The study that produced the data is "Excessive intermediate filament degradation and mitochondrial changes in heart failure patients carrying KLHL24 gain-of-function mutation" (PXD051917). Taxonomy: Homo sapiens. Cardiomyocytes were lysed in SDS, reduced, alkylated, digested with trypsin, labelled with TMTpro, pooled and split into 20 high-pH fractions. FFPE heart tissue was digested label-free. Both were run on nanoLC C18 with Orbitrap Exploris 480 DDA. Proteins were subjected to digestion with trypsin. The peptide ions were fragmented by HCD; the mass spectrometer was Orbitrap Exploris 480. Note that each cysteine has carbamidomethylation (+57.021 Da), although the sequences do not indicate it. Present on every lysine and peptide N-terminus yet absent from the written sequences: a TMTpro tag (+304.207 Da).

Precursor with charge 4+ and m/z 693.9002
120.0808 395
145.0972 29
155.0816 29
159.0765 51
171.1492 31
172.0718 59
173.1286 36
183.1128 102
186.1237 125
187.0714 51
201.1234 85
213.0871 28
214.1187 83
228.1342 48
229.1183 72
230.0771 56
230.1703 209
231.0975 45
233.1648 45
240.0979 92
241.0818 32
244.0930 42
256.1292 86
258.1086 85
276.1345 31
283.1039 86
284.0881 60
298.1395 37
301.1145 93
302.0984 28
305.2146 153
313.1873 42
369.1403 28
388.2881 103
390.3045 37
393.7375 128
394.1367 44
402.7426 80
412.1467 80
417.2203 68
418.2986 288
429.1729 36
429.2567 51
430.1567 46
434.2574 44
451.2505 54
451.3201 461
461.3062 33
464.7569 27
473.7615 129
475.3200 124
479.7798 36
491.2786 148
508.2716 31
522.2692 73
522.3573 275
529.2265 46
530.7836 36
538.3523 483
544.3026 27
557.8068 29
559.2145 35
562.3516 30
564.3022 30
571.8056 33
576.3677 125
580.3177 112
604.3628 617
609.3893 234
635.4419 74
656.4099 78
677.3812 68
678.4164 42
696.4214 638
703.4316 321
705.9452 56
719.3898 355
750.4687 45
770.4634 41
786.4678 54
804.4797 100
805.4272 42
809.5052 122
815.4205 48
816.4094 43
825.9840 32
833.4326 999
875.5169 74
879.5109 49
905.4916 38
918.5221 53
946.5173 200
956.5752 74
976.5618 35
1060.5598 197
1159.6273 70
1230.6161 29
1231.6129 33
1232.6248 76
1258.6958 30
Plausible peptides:
* EGIVTATEQEVKEDIAK (prob. 99%)
Calculated monoisotopic mass: 2771.5738 Da; Precursor error: -0.8 ppm; Share of listed intensity explained: 26%; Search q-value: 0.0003; Protein match: Heat shock protein 75 kDa, mitochondrial (TRAP1, Q12931); Protein positions: 450-466; Taxon: Homo sapiens; Measured neutral mass: 2771.572 Da; Residues whose order the peaks leave open: E8-Q9
What each peak is: y1 (451.3201); y2 (522.3573); y3 (635.4419); y4 (750.4687); y5 (879.5109); y6^2+ (656.4099); y7^2+ (705.9452); y8^2+ (770.4634); b1 (434.2574); b2 (491.2786); b3 (604.3628); b4 (703.4316); b5 (804.4797); b6 (875.5169); b7 (976.5618); y9-NH3^2+ (825.9840); b5-H2O (786.4678); a3 (576.3677); int(KED) (677.3812); whole tag (305.2146)